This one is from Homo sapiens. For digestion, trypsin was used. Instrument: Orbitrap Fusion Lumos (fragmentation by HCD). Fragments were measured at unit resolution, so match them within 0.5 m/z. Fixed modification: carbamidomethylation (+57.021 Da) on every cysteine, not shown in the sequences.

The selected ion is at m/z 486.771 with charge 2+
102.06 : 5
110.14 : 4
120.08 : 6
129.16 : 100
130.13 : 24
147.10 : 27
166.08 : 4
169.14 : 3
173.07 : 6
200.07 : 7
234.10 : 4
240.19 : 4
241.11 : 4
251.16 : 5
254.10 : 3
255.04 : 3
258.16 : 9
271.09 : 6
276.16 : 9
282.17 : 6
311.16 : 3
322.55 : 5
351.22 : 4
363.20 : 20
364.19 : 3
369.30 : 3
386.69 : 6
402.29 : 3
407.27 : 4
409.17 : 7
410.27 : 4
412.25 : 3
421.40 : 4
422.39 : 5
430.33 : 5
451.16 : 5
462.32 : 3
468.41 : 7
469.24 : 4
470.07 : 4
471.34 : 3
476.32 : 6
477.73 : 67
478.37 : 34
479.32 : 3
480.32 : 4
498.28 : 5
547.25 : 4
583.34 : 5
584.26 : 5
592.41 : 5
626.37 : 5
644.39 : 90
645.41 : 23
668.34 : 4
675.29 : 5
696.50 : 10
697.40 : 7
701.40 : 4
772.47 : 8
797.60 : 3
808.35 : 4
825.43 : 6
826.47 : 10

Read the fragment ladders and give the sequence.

The precursor at m/z 486.771 with charge 2+ has a neutral mass of 971.527 Da.

The y ions, taken from the C-terminus, build up from water plus a proton (19.018):
y1 147.10: +128.08 = K/Q
y2 276.16: +129.06 = E
y3 363.20: +87.04 = S
y4 476.32: +113.12 = L/I
y5 547.25: +70.93 = A
y6 644.39: +97.14 = P
y7 772.47: +128.08 = K/Q
MH+ minus the last y ion: 200.06 = possibly A + E, or L/I + S, or T + V (order not shown)

Reading from the N-terminal end, the b series starts at a proton (1.007):
b 697.40: +696.39 = a gap, not read here
b 826.47: +129.07 = E
Gap between the last b ion and the whole peptide (MH+, less water): 128.05 = K/Q

Partial sequence: [gap 200.06](K/Q)PALSE(K/Q). I and L are not distinguished.

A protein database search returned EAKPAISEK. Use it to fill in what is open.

The gap of 200.06 is EA, calculated 200.080.
Its calculated mass is 971.529 Da, and the precursor gives 971.527.

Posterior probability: 99%
Fragment ions: a1 = 102.06 | y1-H2O = 129.16 | y1 = 147.10 | a2 = 173.07 | y2-H2O = 258.16 | y2 = 276.16 | b3-H2O = 311.16 | y3 = 363.20 | y3 isotope = 364.19 | b4-NH3 = 409.17 | y4 = 476.32 | prec-H2O++ = 477.73 | b5-NH3 = 480.32 | y5 = 547.25 | b6-H2O = 592.41 | y6-H2O = 626.37 | y6 = 644.39 | y6 isotope = 645.41 | b7 = 697.40 | y7 = 772.47 | b8-H2O = 808.35 | b8 = 826.47